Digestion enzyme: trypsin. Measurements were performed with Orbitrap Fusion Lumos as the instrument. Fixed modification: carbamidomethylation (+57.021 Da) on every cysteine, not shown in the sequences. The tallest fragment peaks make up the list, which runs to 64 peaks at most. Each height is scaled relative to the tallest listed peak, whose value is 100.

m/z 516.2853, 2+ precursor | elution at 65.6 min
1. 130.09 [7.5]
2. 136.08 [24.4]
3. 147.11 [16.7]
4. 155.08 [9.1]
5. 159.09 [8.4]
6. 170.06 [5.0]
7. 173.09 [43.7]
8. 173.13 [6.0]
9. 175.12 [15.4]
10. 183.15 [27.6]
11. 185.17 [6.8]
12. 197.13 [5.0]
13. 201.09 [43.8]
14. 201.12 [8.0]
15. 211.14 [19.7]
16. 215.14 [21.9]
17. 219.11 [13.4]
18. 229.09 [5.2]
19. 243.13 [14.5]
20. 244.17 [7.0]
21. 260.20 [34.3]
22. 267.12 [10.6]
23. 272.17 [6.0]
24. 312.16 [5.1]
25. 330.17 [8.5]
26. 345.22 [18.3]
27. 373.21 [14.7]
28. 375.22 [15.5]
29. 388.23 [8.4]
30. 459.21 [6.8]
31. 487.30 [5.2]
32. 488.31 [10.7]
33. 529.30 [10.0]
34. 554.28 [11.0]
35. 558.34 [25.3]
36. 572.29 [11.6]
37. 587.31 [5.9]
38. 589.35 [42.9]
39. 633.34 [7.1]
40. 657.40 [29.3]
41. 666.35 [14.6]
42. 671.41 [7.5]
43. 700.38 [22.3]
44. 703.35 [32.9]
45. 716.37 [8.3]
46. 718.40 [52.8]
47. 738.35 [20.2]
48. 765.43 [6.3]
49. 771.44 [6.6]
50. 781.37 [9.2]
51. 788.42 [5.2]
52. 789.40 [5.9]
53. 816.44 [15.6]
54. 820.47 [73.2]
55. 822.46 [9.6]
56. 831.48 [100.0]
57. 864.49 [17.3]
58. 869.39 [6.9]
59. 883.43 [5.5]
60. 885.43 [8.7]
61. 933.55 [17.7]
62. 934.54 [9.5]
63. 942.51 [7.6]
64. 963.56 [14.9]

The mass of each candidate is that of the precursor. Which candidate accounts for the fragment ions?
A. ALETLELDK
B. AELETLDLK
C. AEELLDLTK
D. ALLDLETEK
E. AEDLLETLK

It's B: AELETLDLK.

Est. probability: 99%
Annotated peaks: 831.48 y7, 718.40 y6, 201.09 b2, 173.09 a2, 589.35 y5, 260.20 y2, 700.38 y6-H2O, 147.11 y1, 375.22 y3, 488.31 y4, 330.17 int(TLD), 942.51 y8-H2O, 130.09 y1-NH3, 459.21 int(ETLD), 312.16 int(TLD-H2O)
Further peaks fit a co-eluting peptide: IENNLVVVHGPDLK [z=3] - 243.13 b2, 529.30 y5, 666.35 y6, 765.43 y7, 864.49 y8, 963.56 y9